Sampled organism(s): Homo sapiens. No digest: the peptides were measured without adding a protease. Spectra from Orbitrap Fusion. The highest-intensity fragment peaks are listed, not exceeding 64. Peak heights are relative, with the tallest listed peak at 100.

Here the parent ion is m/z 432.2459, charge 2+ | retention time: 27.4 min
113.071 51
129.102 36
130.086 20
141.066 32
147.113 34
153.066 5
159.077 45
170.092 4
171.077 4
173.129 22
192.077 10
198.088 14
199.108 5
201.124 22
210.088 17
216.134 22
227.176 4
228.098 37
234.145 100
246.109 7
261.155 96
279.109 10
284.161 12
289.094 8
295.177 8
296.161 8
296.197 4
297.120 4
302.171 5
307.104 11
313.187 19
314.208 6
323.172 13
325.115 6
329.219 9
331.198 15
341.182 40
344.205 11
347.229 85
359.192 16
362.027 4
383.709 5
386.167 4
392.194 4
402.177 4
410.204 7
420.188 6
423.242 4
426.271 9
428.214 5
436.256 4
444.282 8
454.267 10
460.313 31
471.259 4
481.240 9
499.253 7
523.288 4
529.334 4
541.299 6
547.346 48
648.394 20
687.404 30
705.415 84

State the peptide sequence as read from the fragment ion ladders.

Precursor neutral mass is 862.477 Da (m/z 432.2459, charge state 2+).

y ladder from the C-terminus, baseline water + proton = 19.018:
y1 147.113: +128.095 = K
y2 234.145: +87.032 = S
y3 347.229: +113.084 = L/I
y4 460.313: +113.084 = L/I
y5 547.346: +87.033 = S
y6 648.394: +101.048 = T
y7 705.415: +57.021 = G
Step from the last y ion to MH+: 158.07 = tentatively A + S, or G + T, order unknown

So far the sequence reads (158.07 Da)GTSLLSK, with masses in place of the unread parts. Read L as L or I.

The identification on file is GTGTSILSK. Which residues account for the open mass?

GT weighs 158.069, for the gap of 158.07.
Total: 862.476 Da calculated, 862.477 Da from the precursor.

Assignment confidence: 0.99
Interpreted peaks: y1 = 147.113; y2 = 234.145; y3 = 347.229; y4 = 460.313; y5 = 547.346; y6 = 648.394; y7 = 705.415; b2 = 159.077; y1-H2O = 129.102; y1-NH3 = 130.086; y2-H2O = 216.134; y3-H2O = 329.219; y5-H2O = 529.334; y7-H2O = 687.404; y7-H2O++ = 344.205; b2-H2O = 141.066; b3-H2O = 198.088; b5-H2O = 386.167; b6-H2O = 499.253; parent-H2O++ = 423.242; internal SI-CO = 173.129; internal SI = 201.124; internal IL = 227.176; internal GTS-H2O = 228.098; internal GTS = 246.109; internal TSI-H2O = 284.161; internal SIL-H2O = 296.197; internal TSI = 302.171; internal SIL = 314.208; internal GTSI = 359.192